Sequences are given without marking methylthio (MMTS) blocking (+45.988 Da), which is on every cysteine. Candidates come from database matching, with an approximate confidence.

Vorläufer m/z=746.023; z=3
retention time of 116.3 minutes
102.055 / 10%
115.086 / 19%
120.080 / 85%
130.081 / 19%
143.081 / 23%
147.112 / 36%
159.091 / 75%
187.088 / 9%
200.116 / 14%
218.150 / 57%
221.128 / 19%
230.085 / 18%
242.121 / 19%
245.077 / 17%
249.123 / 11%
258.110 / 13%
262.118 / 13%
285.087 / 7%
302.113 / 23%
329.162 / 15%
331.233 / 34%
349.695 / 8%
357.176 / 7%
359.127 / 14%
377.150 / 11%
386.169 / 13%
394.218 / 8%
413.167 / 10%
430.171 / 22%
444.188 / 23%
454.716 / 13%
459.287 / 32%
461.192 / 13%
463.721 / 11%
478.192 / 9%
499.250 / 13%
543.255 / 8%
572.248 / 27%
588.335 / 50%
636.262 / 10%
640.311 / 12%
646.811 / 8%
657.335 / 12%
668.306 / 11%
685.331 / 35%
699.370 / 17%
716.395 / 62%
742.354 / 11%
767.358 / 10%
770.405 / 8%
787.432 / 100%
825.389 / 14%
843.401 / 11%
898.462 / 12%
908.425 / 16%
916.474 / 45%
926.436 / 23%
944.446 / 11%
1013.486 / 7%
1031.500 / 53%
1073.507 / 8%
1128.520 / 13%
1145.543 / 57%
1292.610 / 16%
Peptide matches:
* AAWDQLGTTFNDEAQQ(deam)QLAK - 90%
* AAWDQLGTTFNDEAQQQ(deam)LAK - 5%
Molecular formula: C97H146N26O35; Intensity explained: 86%; Bond coverage: 18 of 19; Measured neutral mass: 2235.047 Da
Matched peaks for the first candidate: 147.112 (y1 +K), 218.150 (y2 +A), 331.233 (y3 +L), 459.287 (y4 +Q), 588.335 (y5 +Q(deam)), 716.395 (y6 +Q), 787.432 (y7 +A), 394.218 (y7^2), 916.474 (y8 +E), 1031.500 (y9 +D), 1145.543 (y10 +N), 1292.610 (y11 +F), 646.811 (y11^2), 143.081 (b2 +AA), 329.162 (b3 +W), 444.188 (b4 +D), 572.248 (b5 +Q), 685.331 (b6 +L), 742.354 (b7 +G), 843.401 (b8 +T), 944.446 (b9 +T), 699.370 (y6-17), 770.405 (y7-17), 898.462 (y8-18), 1013.486 (y9-18), 1128.520 (y10-17), 767.358 (y14-18^2), 668.306 (b6-17), 825.389 (b8-18), 926.436 (b9-18), 1073.507 (b10-18), 115.086 (a2), 657.335 (a6), 221.128 (internal-TF-28), 245.077 (internal-DE), 249.123 (internal-TF), 258.110 (internal-QQ(deam)), 262.118 (internal-FN), 302.113 (internal-WD), 357.176 (internal-DQL), 386.169 (internal-QQ(deam)Q), 430.171 (internal-WDQ), 478.192 (internal-TFND), 499.250 (internal-QQ(deam)QL), 543.255 (internal-WDQL), 102.055 (E immonium), 120.080 (F immonium), 159.091 (W immonium)

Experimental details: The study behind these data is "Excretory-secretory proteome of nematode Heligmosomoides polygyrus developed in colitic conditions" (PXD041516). The sample comes from Heligmosomoides polygyrus bakeri. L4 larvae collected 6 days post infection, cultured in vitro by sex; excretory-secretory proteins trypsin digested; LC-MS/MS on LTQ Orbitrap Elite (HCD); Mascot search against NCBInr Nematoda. Sample conditions: material: excretory-secretory products; time: L4 stage (6 days post infection). Digested with trypsin. Note that the instrument was LTQ Orbitrap Elite.